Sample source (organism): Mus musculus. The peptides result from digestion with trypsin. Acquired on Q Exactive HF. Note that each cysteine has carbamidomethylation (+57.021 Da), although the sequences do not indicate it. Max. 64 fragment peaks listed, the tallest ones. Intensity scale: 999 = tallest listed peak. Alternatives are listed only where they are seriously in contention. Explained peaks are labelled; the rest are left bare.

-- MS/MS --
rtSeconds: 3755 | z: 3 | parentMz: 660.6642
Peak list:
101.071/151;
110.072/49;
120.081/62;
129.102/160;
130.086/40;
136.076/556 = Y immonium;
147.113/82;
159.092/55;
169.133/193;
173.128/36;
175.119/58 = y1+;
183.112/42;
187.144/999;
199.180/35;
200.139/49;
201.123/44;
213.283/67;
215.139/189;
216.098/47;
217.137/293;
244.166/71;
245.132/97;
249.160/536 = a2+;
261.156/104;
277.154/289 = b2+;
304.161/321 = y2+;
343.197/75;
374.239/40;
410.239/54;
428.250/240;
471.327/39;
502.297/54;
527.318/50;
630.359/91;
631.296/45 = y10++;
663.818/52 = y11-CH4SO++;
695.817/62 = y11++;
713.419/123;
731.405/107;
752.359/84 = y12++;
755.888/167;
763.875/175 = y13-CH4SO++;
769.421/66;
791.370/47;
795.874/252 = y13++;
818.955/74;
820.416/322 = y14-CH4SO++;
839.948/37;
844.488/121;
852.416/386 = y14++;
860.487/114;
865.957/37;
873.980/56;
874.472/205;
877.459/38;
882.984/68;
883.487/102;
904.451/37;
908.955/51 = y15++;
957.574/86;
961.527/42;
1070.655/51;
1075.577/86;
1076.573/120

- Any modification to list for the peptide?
  Yes. Reportable: oxidation on M13.

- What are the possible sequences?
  {"YLLSLEEERPALM(+15.99)DER": "very strong, 99%"}
Further peaks fit a co-eluting peptide: TIQVENSHLILTGAGALNK [z=3] - 147.113 is y1+, 215.139 is b2+, 261.156 is y2+, 343.197 is b3+, 374.239 is y3+, 502.297 is y5+, 630.359 is y7+, 731.405 is y8+, 844.488 is y9+, 957.574 is y10+, 1070.655 is y11+